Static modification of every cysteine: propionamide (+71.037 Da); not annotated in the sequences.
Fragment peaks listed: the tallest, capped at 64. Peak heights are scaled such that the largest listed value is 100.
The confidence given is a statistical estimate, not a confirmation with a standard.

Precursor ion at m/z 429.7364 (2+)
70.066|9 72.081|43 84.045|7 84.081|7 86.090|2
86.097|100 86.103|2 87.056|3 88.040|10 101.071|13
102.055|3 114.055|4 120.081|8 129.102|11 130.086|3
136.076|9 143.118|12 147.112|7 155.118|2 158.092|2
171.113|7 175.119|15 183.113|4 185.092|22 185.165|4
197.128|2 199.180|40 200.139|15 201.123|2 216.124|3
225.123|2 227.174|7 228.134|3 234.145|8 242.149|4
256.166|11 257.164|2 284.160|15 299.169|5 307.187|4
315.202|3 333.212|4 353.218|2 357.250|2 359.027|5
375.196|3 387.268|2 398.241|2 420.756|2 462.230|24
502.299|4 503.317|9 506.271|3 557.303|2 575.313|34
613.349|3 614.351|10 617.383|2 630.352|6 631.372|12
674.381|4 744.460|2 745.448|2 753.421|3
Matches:
1. (+42.01)-AAVLSAER	99%
PTMs: acetylation on the N-terminus
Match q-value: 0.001
Order taken from the database: A6-E7
Fragment ions:
86.097	immonium L/I
72.081	immonium V
575.313	y5
462.230	y4
185.092	b2
175.119	y1
284.160	b3
143.118	internal AV-28
256.166	a3
84.045	immonium E-18
171.113	internal AV
114.055	b1
183.113	internal LS-18
674.381	y6
375.196	y3
102.055	immonium E
201.123	internal LS
158.092	y1-17
557.303	y5-18
Looks chimeric with: LLQGLVSK (2+, m/z 429.28): y1 147.112, b2 227.174, y2 234.145, y3 333.212, y5 503.317, y6 631.372, y7 744.460

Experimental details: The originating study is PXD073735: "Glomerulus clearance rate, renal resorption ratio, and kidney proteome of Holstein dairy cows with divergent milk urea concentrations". Species: Bos taurus. The protease here was trypsin. Analysis was carried out on Q Exactive HF.